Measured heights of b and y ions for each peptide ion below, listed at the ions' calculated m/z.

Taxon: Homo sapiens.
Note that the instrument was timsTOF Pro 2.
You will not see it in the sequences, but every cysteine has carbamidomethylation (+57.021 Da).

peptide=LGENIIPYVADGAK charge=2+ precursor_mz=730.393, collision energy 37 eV
300.155 62 b3
390.198 42 y4
414.198 95 b4
461.235 18 y5
527.282 71 b5
560.304 63 y6
640.366 100 b6
723.367 36 y7
820.420 79 y8
933.504 61 y9
1046.588 50 y10
1160.631 38 y11
1346.695 35 y13

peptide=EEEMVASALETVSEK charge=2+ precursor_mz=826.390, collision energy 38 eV
259.092 100 b2
363.187 61 y3
388.135 9 b3
462.256 47 y4
519.176 39 b4
563.304 65 y5
618.244 67 b5
689.281 49 b6
692.346 16 y6
776.313 30 b7
805.430 78 y7
876.467 49 y8
963.499 66 y9
1034.536 43 y10
1133.605 26 y11
1264.645 28 y12

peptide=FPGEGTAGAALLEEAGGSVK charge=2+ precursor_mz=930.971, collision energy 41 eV
447.256 100 y5
589.262 88 b6
647.336 55 y7
660.299 32 b7
1002.547 81 y10
1214.605 56 b13

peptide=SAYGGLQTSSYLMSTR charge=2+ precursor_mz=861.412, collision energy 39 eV
276.167 59 y2
322.140 47 b3
363.199 64 y3
436.183 56 b5
494.239 43 y4
549.267 47 b6
607.323 25 y5
677.325 42 b7
770.387 58 y6
778.373 26 b8
857.419 52 y7
865.405 37 b9
944.451 54 y8
1045.498 100 y9
1115.500 39 b11
1173.557 21 y10
1228.584 26 b12
1286.641 23 y11
1343.662 29 y12
1359.625 16 b13
1400.684 58 y13

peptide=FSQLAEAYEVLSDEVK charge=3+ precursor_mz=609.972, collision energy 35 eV
246.181 46 y2
363.166 67 b3
476.250 53 b4
490.251 35 y4
547.287 31 b5
577.283 50 y5
641.314 60 y11²⁺
676.330 27 b6
690.367 100 y6
747.367 33 b7
789.435 84 y7
910.430 14 b8
918.478 30 y8
1081.541 32 y9
1152.578 29 y10

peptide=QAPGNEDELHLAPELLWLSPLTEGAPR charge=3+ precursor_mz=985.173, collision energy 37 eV
420.732 49 y8²⁺
464.248 6 y9²⁺
529.273 47 y5
597.263 27 b6
602.783 62 b11²⁺
613.830 50 y11²⁺
630.321 12 y6
638.302 100 b12²⁺
751.350 39 b14²⁺
807.892 73 b15²⁺
839.962 50 y15²⁺
840.457 44 y8
864.434 39 b16²⁺
875.480 22 y16²⁺
927.489 98 y9
957.473 45 b17²⁺
1014.015 46 b18²⁺
1040.573 45 y10
1057.531 35 b19²⁺
1226.653 95 y11
1275.596 13 b12
1277.645 22 b23²⁺
1339.737 39 y12
1377.708 45 y25²⁺
1678.916 28 y15

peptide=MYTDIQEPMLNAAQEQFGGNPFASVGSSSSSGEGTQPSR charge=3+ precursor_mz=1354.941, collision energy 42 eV
359.204 100 y3
487.262 95 y4
645.331 77 y6
711.826 57 y15²⁺
774.374 92 y7
864.395 13 y18²⁺
881.371 30 b7
912.922 99 y19²⁺
918.428 58 y9
1005.460 56 y10
1100.499 25 y23²⁺
1109.464 44 b9
1164.528 89 y24²⁺
1323.577 77 y14
1591.726 89 y32²⁺

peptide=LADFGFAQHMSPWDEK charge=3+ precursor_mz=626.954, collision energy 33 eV
276.155 73 y2
300.155 54 b3
391.182 63 y3
515.227 74 y8²⁺
577.262 54 y4
579.256 72 y9²⁺
614.774 73 y10²⁺
674.314 47 y5
688.309 72 y11²⁺
716.819 49 y12²⁺
761.346 34 y6
790.354 24 y13²⁺
847.867 63 y14²⁺
883.386 100 y15²⁺
892.387 91 y7
1029.446 58 y8
1118.509 28 b10
1228.542 30 y10

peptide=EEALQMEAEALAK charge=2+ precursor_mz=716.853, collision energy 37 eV
330.130 100 b3
331.234 51 y3
402.271 69 y4
602.351 56 y6
731.393 85 y7
862.434 72 y8
990.492 73 y9
1103.577 48 y10
1174.614 71 y11
1303.656 76 y12

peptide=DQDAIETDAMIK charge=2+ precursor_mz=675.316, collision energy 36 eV
244.093 35 b2
260.197 43 y2
359.120 100 b3
391.237 36 y3
430.157 41 b4
462.274 20 y4
543.241 13 b5
577.301 33 y5
678.349 35 y6
807.392 27 y7
920.476 21 y8
991.513 17 y9
1106.540 33 y10

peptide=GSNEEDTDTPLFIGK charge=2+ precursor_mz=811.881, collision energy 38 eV
317.218 77 y3
388.146 51 b4
464.287 12 y4
517.189 50 b5
674.424 100 y6
733.263 41 b7
775.471 67 y7
890.498 56 y8
991.546 96 y9
1046.391 73 b10
1106.573 74 y10
1235.615 94 y11